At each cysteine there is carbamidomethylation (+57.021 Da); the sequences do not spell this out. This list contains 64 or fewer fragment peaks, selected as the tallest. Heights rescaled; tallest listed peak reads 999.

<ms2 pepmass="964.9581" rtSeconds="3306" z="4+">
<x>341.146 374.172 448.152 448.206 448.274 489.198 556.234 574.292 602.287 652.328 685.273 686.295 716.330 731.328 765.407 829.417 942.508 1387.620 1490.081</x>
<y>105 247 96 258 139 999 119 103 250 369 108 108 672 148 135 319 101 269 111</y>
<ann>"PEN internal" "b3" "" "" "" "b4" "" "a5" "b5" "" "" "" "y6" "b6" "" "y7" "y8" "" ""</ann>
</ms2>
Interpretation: [+26.0157]-AFEDLETDDFTTATGHINLPENSQELLLGTYM[+15.9949]TK (0.40)
Precursor neutral mass: 3855.803 Da

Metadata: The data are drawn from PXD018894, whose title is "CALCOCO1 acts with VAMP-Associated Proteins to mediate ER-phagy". This one is from Homo sapiens. Experimental condition: strain: Flp-In T-REx HEK293; material: cell lysate; genotype: stable expression of EGFP-CALCOCO1; treatment: bait: EGFP-CALCOCO1; extract: GFP immunoprecipitate. Proteins were proteolysed with trypsin. Run on Q Exactive, fragmented with HCD.